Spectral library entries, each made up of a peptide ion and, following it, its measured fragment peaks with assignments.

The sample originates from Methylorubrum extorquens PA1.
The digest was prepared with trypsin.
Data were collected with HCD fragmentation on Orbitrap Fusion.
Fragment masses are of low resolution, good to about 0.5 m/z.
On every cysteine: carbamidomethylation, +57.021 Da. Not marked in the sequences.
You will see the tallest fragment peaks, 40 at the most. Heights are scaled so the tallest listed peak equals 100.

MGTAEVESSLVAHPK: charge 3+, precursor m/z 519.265
-----
1. <mz>136.20</mz><i>18</i>
2. <mz>149.07</mz><i>34</i>
3. <mz>173.13</mz><i>23</i>
4. <mz>189.10</mz><i>34</i> <b2>
5. <mz>201.06</mz><i>24</i>
6. <mz>212.20</mz><i>25</i>
7. <mz>244.13</mz><i>73</i> <y2>
8. <mz>281.03</mz><i>68</i>
9. <mz>298.34</mz><i>19</i>
10. <mz>299.07</mz><i>83</i>
11. <mz>308.18</mz><i>20</i>
12. <mz>332.84</mz><i>22</i> <y6²⁺>
13. <mz>341.12</mz><i>16</i>
14. <mz>344.94</mz><i>23</i>
15. <mz>359.06</mz><i>34</i>
16. <mz>381.19</mz><i>29</i> <y3>
17. <mz>415.04</mz><i>51</i>
18. <mz>429.02</mz><i>16</i>
19. <mz>440.26</mz><i>17</i>
20. <mz>452.27</mz><i>62</i> <y4>
21. <mz>490.19</mz><i>19</i> <b5>
22. <mz>504.42</mz><i>16</i>
23. <mz>513.50</mz><i>16</i> <precursor-H2O³⁺>
24. <mz>551.35</mz><i>100</i> <y5>
25. <mz>552.42</mz><i>22</i> <y5 13C>
26. <mz>571.33</mz><i>16</i> <b6-H2O>
27. <mz>589.39</mz><i>27</i> <b6 or y11-H2O²⁺>
28. <mz>595.36</mz><i>22</i>
29. <mz>634.01</mz><i>27</i> <y12²⁺>
30. <mz>643.91</mz><i>22</i>
31. <mz>664.45</mz><i>39</i> <y6>
32. <mz>684.56</mz><i>21</i> <y13²⁺>
33. <mz>704.03</mz><i>32</i>
34. <mz>713.06</mz><i>41</i> <y14²⁺>
35. <mz>751.53</mz><i>49</i> <y7>
36. <mz>761.48</mz><i>24</i>
37. <mz>838.52</mz><i>47</i> <y8>
38. <mz>839.61</mz><i>17</i> <y8 13C>
39. <mz>967.63</mz><i>42</i> <y9>
40. <mz>1066.65</mz><i>20</i> <y10>
-----
Confidence in the match: 0.99